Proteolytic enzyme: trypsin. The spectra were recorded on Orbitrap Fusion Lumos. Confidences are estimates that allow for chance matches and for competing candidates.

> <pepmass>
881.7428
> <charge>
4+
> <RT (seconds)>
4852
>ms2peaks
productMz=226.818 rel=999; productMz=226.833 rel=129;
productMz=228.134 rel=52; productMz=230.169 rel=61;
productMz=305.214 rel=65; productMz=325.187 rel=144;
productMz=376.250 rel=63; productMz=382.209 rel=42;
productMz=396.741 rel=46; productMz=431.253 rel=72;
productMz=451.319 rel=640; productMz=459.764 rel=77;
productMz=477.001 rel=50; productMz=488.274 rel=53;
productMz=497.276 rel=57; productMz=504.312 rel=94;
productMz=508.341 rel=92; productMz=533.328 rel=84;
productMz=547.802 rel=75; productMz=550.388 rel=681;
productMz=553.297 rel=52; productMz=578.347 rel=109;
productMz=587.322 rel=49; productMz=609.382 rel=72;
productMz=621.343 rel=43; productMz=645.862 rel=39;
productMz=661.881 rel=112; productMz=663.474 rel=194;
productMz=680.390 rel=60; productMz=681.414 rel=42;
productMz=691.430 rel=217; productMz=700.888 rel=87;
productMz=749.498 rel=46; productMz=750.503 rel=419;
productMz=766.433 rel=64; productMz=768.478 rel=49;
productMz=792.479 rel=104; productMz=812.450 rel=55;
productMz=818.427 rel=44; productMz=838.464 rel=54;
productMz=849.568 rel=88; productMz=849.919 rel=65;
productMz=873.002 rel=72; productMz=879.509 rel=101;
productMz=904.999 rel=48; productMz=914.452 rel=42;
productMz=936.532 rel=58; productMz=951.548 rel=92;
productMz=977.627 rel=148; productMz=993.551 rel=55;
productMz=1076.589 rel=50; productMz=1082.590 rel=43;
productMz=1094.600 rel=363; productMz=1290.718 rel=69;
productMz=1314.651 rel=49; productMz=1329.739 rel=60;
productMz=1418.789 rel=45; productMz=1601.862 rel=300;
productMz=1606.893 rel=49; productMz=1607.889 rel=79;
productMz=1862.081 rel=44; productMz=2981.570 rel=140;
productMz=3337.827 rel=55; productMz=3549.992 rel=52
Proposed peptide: (+304.21)-ATTITSGGTPVQIDNTAGSATANLGAVSLVK(+304.21) - 0.99
Modified residues: a TMTpro tag on the N-terminus and a TMTpro tag on K31
Chemical formula: C139[13C]14H261N37[15N]4O52
Intensity explained: 49%
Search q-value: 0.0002
Measured neutral mass: 3522.942 Da
Order not fixed by the main ion series: P10-V11, I13-L24, G25-A26
Fragment annotation: y1 (451.32); y2 (550.39); y3 (663.47); y4 (750.50); y5 (849.57); y7 (977.63); b1 (376.25); b3 (578.35); b4 (691.43); b5 (792.48); b6 (879.51); b7 (936.53); b8 (993.55); b9 (1094.60); b11 (1290.72); b12 (1418.79); b9-H2O (1076.59); internal VQ (228.13); internal PVQ (325.19); internal PVQID (553.30); tag ion (305.21)